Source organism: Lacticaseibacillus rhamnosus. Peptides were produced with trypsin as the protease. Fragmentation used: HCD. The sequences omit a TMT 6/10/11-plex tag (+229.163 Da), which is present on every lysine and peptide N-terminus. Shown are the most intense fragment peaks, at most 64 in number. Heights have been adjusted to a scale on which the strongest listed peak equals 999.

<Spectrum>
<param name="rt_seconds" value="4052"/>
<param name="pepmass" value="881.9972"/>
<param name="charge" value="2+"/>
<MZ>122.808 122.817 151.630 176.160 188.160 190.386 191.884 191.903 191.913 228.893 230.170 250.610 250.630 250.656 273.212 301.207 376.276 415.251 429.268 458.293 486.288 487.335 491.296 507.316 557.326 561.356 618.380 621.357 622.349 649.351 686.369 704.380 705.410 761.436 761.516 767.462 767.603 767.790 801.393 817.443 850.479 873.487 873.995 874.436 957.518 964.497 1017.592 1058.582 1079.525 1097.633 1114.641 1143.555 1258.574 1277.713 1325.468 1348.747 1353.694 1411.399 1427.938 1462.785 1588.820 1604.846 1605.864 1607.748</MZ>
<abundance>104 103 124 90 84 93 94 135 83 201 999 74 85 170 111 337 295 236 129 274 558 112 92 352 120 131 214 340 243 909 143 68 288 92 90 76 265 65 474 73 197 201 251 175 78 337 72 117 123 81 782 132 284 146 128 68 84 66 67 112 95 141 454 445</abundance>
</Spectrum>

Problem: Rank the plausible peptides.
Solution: ANAYPAQLSGGQK
Assignment confidence: very strong

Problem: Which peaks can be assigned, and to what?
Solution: whole tag = 230.170; a1 = 273.212; b1 = 301.207; y1 = 376.276; b2 = 415.251; a3 = 458.293; b3 = 486.288; y3 = 561.356; y4 = 618.380; a4 = 621.357; b4 = 649.351; y5 = 705.410; b6 = 817.443; parent-NH3++ = 873.487; parent-NH3++ iso1 = 873.995; y8 = 1017.592; b8 = 1058.582; y9 = 1114.641; y10 = 1277.713; y11 = 1348.747; y12 = 1462.785

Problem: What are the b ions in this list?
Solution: b1, b2, b3, b4, b6 and b8.

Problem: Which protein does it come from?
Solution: Methionine ABC transporter ATP-binding protein (CYJ91_03335, A0AAP8J327), residues 138 to 150 (not unique: other genes encoding it, 3).

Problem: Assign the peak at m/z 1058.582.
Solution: The ion b8 accounts for m/z 1058.582: the first 8 residues (ANAYPAQL), charge 1+.

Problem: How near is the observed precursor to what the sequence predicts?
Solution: Theoretical m/z = 881.9962, thus error = +1.1 ppm.